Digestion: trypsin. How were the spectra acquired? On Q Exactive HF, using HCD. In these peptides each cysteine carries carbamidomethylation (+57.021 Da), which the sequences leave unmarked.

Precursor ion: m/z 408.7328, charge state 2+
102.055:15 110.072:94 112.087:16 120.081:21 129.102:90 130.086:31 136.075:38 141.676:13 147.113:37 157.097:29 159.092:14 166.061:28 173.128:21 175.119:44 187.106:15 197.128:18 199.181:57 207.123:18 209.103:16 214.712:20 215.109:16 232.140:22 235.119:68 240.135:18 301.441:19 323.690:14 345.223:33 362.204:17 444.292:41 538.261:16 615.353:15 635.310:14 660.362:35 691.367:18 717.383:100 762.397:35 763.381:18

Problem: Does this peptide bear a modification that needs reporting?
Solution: Modifications to report: none.

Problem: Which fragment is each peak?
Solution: y1 at 175.119, y2 at 232.140, y3 at 345.223, y4 at 444.292, y6 at 660.362, y7 at 717.383, b2 at 157.097, a2 at 129.102, immonium E at 102.055, immonium R-NH3 at 112.087

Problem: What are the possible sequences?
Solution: VGSEVIGR [0.99]

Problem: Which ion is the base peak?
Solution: That peak, m/z 717.383, is y7: the last 7 residues (GSEVIGR), charge 1+.